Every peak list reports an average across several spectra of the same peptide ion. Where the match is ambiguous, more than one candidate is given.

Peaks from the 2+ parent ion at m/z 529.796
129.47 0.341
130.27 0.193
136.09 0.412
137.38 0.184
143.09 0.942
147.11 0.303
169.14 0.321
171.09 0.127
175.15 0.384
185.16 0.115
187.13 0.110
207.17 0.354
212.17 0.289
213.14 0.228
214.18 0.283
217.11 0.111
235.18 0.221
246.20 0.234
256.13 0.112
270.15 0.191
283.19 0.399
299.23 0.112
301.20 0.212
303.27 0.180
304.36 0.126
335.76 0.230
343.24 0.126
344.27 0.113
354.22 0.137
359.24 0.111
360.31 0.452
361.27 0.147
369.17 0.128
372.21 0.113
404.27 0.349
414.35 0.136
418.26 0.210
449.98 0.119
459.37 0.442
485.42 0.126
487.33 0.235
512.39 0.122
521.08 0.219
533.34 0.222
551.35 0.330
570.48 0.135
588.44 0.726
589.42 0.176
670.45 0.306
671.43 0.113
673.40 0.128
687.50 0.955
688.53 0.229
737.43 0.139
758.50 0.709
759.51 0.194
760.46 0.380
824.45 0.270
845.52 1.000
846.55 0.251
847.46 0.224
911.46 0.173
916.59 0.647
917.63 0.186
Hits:
1) AAASAVEVGGVK	very strong
Formula: C45H79N13O16
Calculated mass: 1057.5768 Da
Intensity explained: 53%
Order not shown by the fragments: none
Assigned peaks:
y1 147.11
y2 246.20
y3 303.27
y4 360.31
y5 459.37
y6 588.44
y7 687.50
y8 758.50
y9 845.52
y10 916.59
b2 143.09
b3 214.18
b4 301.20
b5 372.21
y4-NH3 343.24
b4-H2O 283.19
b5-H2O 354.22
precursor-H2O++ 521.08
y4 isotope 361.27
y6 isotope 589.42
y7 isotope 688.53
y8 isotope 759.51
y9 isotope 846.55
y10 isotope 917.63

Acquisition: The analysed material came from Zea mays. The spectra were recorded with HCD fragmentation. MS2 resolution: low (0.5 m/z tolerance).